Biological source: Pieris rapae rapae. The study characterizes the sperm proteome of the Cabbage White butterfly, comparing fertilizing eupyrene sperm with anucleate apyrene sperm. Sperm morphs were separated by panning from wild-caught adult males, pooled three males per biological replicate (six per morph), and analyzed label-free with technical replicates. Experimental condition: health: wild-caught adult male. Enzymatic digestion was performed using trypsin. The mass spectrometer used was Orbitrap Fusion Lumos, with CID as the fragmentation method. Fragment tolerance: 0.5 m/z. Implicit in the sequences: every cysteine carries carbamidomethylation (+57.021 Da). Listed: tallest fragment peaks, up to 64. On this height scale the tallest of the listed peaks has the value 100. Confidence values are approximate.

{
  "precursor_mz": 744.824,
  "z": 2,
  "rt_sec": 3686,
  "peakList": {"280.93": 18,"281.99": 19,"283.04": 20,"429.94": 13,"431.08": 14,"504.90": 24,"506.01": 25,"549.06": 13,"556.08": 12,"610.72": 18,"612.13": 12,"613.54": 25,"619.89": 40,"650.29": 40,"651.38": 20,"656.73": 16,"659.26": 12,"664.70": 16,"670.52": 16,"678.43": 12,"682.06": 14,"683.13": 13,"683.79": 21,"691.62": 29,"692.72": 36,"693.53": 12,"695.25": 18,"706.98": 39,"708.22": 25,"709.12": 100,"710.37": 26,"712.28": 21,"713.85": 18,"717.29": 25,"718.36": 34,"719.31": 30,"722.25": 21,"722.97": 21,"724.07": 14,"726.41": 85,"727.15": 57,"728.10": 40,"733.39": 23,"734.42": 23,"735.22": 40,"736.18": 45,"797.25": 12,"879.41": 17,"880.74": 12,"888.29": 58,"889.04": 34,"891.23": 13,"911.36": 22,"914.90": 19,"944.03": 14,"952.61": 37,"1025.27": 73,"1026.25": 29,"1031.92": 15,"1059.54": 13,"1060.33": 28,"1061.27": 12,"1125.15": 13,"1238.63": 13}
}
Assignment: SYNVNNFCDDIK
ID confidence: 0.90
Also possible: nothing close
Modified residues: only the fixed ones; Calculated mass: 1487.6351 Da; Backbone bonds with an ion: 5 of 11; From protein: AAA+ ATPase domain-containing protein (PMACD_LOCUS3032, A0A821NVF4); Protein positions: 3037-3048; Residues whose order the peaks leave open: S1-Y2, N3-V4, C8-K12
Assigned peaks: 619.89 y10(2+), 650.29 y5, 651.38 y5 13C, 736.18 precursor-H2O(2+), 797.25 y6, 911.36 y7, 1025.27 y8, 1026.25 y8 13C, 1238.63 y10